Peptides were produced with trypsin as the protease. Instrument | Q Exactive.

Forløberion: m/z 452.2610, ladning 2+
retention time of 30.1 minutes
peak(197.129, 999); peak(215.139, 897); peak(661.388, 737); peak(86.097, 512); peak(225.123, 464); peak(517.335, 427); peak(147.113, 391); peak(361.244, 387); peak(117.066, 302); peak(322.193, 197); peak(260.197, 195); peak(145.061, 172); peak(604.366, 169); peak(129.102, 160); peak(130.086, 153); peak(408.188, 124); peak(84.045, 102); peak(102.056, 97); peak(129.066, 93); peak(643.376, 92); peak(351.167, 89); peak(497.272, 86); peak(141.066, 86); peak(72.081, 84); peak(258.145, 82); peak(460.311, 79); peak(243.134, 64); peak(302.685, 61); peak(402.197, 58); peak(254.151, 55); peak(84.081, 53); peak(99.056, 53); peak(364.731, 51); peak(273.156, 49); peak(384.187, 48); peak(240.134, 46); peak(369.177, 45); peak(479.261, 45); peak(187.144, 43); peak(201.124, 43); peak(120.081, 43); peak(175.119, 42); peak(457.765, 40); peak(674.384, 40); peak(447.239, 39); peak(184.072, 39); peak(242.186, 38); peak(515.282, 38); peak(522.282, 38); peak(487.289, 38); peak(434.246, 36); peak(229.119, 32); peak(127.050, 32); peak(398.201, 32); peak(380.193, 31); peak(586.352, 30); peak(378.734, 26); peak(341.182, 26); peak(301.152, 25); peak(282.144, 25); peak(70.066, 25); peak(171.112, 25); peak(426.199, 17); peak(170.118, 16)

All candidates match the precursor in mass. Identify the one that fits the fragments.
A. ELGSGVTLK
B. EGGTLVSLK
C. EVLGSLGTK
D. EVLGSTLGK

(A)

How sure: near certain, 99%
Annotation: immonium V (72.081), immonium E-H2O (84.045), immonium K-NH3 (84.081), immonium L/I (86.097), a1 (102.056), internal-GS-CO (117.066), internal-GS-H2O (127.050), y1-H2O (129.102), y1-NH3 (130.086), internal-GS (145.061), y1 (147.113), internal-LG (171.112), internal-VT (201.124), a2 (215.139), b2-H2O (225.123), internal-LGS-H2O (240.134), y2-H2O (242.186), b2 (243.134), internal-LGS (258.145), y2 (260.197), b3-H2O (282.144), internal-GSGV (301.152), y6²⁺ (302.685), y7-H2O²⁺ (322.193), y3 (361.244), b4-H2O (369.177), y8-H2O²⁺ (378.734), b5-H2O (426.199), y4 (460.311), y5 (517.335), y6-H2O (586.352), y6 (604.366), y7-H2O (643.376), y7 (661.388)